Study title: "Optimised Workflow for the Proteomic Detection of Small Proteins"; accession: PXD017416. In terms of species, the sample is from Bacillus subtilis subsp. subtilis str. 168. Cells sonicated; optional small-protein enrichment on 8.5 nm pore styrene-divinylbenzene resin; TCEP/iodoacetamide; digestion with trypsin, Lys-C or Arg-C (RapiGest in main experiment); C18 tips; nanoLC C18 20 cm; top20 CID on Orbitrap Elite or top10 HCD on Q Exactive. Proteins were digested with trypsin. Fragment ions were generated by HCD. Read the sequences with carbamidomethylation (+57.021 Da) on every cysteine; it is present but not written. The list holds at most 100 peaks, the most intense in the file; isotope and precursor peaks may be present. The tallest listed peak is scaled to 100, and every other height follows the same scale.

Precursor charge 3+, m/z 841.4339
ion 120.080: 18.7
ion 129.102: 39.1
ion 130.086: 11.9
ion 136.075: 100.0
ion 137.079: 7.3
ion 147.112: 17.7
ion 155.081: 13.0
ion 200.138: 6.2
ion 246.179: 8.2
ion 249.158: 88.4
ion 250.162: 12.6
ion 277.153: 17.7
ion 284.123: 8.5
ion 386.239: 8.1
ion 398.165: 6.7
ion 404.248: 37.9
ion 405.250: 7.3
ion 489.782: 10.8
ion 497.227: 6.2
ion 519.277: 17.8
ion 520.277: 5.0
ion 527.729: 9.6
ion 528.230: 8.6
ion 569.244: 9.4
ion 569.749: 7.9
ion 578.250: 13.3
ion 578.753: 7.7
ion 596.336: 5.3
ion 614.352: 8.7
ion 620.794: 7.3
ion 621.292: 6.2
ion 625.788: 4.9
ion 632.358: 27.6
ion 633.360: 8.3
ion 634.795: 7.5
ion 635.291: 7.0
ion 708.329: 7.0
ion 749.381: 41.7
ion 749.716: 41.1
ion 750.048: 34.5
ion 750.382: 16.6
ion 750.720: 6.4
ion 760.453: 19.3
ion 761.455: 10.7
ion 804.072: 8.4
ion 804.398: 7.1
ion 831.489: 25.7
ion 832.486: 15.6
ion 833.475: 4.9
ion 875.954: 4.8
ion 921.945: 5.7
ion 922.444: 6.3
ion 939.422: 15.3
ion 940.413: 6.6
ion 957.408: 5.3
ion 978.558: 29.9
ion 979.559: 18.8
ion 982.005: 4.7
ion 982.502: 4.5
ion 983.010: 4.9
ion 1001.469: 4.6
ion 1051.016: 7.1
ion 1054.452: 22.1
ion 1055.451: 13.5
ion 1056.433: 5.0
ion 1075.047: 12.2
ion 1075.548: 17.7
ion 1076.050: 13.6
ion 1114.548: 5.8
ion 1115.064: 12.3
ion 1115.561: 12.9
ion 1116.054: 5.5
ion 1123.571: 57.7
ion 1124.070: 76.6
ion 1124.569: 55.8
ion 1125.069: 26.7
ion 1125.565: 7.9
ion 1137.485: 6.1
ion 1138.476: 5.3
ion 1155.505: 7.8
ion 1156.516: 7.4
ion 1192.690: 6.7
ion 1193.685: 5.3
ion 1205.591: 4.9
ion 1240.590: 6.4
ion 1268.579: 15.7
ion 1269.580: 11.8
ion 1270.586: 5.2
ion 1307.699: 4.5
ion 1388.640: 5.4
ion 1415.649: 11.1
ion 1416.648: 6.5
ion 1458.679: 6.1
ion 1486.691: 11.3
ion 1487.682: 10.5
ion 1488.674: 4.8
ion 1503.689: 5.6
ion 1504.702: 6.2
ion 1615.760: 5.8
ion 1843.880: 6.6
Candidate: IYPGENVGRGGDDTLFAKIDGTVK - almost certain, 99%
Formula: C111H176N30O37
Theoretical neutral mass: 2521.2813 Da
Mass error: -0.6 ppm
Matched intensity: 73%
Bond coverage: 12 of 23
Protein: Large ribosomal subunit protein bL27 (rpmA, P05657)
Location: 53-76
Species: Bacillus subtilis
Neutral mass: 2521.280 Da
What each peak is: Imm-Y 136.075 | a2 249.158 | y22²⁺+i 1124.070 | y22²⁺ 1123.571 | y22²⁺+2i 1124.569 | y22³⁺ 749.381 | y22³⁺+i 749.716 | y1-H2O 129.102 | y4 404.248 | y22³⁺+2i 750.048 | y9 978.558 | y6 632.358 | y22²⁺+3i 1125.069 | y8 831.489 | y7 760.453 | y9+i 979.559 | Imm-F 120.080 | y5 519.277 | b2 277.153 | y1 147.112 | y21²⁺+i 1075.548 | y22³⁺+3i 750.382 | y8+i 832.486 | y21²⁺+2i 1076.050 | internal PG 155.081 | y22-NH3²⁺+i 1115.561 | a2+i 250.162 | y22-NH3²⁺ 1115.064 | y21²⁺ 1075.047 | y1-NH3 130.086 | y9²⁺ 489.782 | y7+i 761.455 | y6-H2O 614.352 | internal PGE 284.123 | y6+i 633.360 | y2 246.179 | y4-H2O 386.239 | y4+i 405.250 | Imm-Y+i 137.079 | b20-H2O²⁺ 1051.016 | y11 1192.690 | internal PGEN 398.165 | internal AK 200.138 | y22-NH3²⁺+2i 1116.054 | y11+i 1193.685 | y5+i 520.277 | y19²⁺+2i 983.010 | y19²⁺ 982.005 | y19²⁺+i 982.502